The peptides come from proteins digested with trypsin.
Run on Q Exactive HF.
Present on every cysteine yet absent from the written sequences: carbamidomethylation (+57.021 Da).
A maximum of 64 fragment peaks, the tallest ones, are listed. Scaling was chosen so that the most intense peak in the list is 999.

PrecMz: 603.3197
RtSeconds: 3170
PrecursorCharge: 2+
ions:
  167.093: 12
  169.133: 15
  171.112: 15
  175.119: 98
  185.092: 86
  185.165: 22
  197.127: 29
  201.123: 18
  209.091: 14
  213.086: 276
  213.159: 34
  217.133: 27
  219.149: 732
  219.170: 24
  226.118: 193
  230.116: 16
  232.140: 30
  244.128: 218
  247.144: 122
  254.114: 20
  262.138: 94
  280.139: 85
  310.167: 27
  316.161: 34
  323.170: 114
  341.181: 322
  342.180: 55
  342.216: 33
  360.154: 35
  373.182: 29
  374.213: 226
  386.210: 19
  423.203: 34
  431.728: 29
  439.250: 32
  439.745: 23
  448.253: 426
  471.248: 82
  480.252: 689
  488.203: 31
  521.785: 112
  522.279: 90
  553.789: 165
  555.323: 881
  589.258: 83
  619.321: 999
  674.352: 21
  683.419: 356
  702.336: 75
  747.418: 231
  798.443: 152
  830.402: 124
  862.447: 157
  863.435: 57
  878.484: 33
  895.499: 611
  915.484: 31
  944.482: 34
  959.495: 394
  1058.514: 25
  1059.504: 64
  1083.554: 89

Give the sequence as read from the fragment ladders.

The uncharged mass of the precursor at m/z 603.3197 (2+) is 1204.625 Da.

In the y series, reading runs from the C-terminus and begins at water plus a proton (19.018):
y1 175.119: +156.101 = R
y3 423.203: +248.084 = tentatively M(+15.99) + T, order unknown
y4 522.279: +99.076 = V
y5 619.321: +97.042 = P
y6 747.418: +128.097 = K
y7 862.447: +115.029 = D
y8 959.495: +97.048 = P
From the end of the y ladder to the whole peptide (MH+): 246.14 = tentatively F + V, order unknown

These singly charged ions give only part of the sequence: {246.14}PDKPV{248.084}R.

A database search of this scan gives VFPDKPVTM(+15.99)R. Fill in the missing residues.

246.14 Da is VF, whose residues add up to 246.137.
248.084 Da is TM(+15.99), whose residues add up to 248.083.
Peptide mass: 1204.627 Da (calculated).

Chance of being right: 99%
Fragment assignments: y1 = 175.119, y3 = 423.203, y4 = 522.279, y5 = 619.321, y5^2 = 310.167, y6 = 747.418, y6^2 = 374.213, y7 = 862.447, y7^2 = 431.728, y8 = 959.495, y8^2 = 480.252, y9^2 = 553.789, b2 = 247.144, y5-CH4SO = 555.323, y6-CH4SO = 683.419, y6-CH4SO^2 = 342.216, y7-CH4SO = 798.443, y8-CH4SO = 895.499, y8-CH4SO^2 = 448.253, y8-H2O^2 = 471.248, y9-CH4SO^2 = 521.785, a2 = 219.149, internal PV-CO = 169.133, internal PD-CO = 185.092, internal PV = 197.127, internal VT = 201.123, internal PD = 213.086, internal DK = 244.128, internal PDK = 341.181, internal FPD = 360.154